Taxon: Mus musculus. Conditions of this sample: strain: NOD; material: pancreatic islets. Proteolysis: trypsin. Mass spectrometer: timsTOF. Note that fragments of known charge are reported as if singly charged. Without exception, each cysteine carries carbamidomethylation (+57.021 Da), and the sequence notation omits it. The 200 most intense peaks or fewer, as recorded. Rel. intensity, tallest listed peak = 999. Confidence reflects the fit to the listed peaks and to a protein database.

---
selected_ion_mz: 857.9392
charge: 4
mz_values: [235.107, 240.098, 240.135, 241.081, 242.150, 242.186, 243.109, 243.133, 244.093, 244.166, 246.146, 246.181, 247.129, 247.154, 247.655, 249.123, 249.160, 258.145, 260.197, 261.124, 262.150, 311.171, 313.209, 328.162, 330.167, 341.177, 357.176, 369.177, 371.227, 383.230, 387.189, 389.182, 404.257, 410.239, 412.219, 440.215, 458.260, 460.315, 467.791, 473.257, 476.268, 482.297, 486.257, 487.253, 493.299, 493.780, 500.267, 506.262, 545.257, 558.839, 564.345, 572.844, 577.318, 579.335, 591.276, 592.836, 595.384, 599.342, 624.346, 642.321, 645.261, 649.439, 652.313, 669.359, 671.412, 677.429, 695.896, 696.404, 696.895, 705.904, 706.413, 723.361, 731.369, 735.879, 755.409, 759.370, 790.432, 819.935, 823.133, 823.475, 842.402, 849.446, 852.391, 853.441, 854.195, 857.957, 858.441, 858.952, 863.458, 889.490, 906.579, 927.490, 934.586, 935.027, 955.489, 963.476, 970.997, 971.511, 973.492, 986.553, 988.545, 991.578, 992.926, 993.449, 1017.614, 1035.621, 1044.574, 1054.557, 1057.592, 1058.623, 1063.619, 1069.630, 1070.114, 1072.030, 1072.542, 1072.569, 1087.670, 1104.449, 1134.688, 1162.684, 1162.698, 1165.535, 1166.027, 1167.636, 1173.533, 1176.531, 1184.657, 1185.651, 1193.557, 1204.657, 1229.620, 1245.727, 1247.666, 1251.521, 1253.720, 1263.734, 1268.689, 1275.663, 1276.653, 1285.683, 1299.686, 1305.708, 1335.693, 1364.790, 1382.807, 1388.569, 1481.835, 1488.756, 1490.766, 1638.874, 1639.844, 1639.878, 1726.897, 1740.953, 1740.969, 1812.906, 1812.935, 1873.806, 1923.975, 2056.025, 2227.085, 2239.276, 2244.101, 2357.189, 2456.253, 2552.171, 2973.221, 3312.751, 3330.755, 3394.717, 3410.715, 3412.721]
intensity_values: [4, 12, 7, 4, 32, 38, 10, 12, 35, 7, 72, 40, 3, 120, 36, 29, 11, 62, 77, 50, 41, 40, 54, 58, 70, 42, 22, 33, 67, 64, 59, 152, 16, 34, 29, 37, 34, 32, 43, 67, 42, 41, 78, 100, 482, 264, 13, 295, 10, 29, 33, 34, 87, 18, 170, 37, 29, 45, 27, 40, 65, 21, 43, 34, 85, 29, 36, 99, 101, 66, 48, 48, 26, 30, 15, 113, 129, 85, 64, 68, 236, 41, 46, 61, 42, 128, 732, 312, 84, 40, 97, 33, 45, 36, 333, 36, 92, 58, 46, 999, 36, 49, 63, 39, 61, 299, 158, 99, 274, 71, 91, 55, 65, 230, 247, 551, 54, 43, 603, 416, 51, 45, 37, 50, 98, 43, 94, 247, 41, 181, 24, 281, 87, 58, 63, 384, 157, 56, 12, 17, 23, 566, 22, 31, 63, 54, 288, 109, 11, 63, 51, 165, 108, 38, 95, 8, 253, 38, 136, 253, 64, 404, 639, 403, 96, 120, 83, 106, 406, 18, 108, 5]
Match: unidentified
Precursor neutral mass: 3427.728 Da